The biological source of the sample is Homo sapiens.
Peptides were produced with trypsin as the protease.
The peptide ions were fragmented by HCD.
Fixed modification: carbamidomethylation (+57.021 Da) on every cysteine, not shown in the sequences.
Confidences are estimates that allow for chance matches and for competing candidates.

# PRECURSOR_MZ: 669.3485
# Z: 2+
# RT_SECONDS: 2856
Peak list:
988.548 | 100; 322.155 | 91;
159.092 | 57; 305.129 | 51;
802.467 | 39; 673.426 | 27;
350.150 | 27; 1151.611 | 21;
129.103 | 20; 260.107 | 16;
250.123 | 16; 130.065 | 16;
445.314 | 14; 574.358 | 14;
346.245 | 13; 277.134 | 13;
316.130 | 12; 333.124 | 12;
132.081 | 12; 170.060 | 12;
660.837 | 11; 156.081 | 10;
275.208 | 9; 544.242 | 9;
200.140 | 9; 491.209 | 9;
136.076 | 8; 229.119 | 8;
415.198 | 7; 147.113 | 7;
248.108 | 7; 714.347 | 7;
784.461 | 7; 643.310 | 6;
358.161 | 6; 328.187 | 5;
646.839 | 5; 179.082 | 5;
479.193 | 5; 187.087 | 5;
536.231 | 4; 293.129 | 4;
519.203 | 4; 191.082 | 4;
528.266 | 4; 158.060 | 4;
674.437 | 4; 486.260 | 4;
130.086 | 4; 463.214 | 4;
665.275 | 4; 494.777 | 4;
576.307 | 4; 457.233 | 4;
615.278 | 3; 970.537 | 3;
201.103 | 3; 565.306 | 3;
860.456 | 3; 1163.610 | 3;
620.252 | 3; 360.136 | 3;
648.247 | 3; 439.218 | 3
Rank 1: WYWEVEVAKK
Match confidence: confident, 99%
Runners-up: nothing close
Modified residues: none
Molecular formula: C66H92N14O16
Calculated mass: 1336.6816 Da
Error: +0.7 ppm
Explained intensity: 68%
Organism: Homo sapiens
Precursor neutral mass: 1336.682 Da
Order not fixed by the main ion series: none
Fragment assignments: y(1)-H2O+ at 129.103, y(1)-NH3+ at 130.086, Imm-Y at 136.076, y(1)+ at 147.113, Imm-W at 159.092, internal AK at 200.140, internal EV at 229.119, y(2)+ at 275.208, internal WE at 316.130, a(2)+ at 322.155, internal VEV at 328.187, y(3)+ at 346.245, b(2)+ at 350.150, internal EVE at 358.161, internal WEV at 415.198, y(4)+ at 445.314, internal EVEV at 457.233, internal YWE at 479.193, y(8)-NH3++ at 486.260, y(8)++ at 494.777, b(3)+ at 536.231, internal WEVE at 544.242, y(5)+ at 574.358, y(9)++ at 576.307, parent-NH3++ at 660.837, b(4)+ at 665.275, y(6)+ at 673.426, y(7)-H2O+ at 784.461, y(7)+ at 802.467, y(8)-H2O+ at 970.537, y(8)+ at 988.548, y(9)+ at 1151.611